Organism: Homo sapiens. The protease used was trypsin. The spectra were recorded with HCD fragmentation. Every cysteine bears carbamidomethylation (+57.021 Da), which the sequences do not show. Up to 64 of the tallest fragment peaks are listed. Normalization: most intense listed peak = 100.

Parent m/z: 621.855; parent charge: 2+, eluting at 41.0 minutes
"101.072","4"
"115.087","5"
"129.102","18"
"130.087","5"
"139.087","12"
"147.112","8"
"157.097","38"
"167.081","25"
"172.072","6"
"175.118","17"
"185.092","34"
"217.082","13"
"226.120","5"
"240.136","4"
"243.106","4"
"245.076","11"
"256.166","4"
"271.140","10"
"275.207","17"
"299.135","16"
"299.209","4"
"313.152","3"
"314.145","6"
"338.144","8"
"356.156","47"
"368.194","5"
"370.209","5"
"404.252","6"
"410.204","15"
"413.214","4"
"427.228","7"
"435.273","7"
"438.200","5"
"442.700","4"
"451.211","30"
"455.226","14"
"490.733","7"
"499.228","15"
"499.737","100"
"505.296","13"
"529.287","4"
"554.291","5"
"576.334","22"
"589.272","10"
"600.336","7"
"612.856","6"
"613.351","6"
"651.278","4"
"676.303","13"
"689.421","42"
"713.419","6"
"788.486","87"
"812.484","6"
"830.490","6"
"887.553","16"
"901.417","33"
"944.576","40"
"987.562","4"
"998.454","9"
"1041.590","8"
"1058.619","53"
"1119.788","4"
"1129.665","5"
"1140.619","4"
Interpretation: [Acetyl]-AANGVVLATEKK
Conf.: confident, 99%
Could also be: none close
Modified residues: acetylation on the N-terminus
Chemical formula: C54H95N15O18
Explained intensity: 61%
Cleavages seen: 11 of 11
Protein: Proteasome subunit alpha type-2 (PSMA2, P25787)
Position in protein: 40-51
Observed mass: 1241.695 Da
Order not shown by the fragments: none
Peak identities:
y1 +K: 147.11
y2 +K: 275.21
y3 +E: 404.25
y4 +T: 505.30
y5 +A: 576.33
y6 +L: 689.42
y7 +V: 788.49
y8 +V: 887.55
y9 +G: 944.58
y10 +N: 1058.62
y11 +A: 1129.67
b2 +[Acetyl]-AA: 185.09
b3 +N: 299.14
b4 +G: 356.16
b5 +V: 455.23
b6 +V: 554.29
y1-H2O: 129.10
y1-NH3: 130.09
y8-H2O^2: 435.27
y10-NH3: 1041.59
b2-H2O: 167.08
b4-H2O: 338.14
b5-NH3: 438.20
a2: 157.10
a3: 271.14
a5: 427.23
parent-H2O^2: 612.86
internal-NG: 172.07
internal-ANG: 243.11
internal-GVV: 256.17
internal-NGVV: 370.21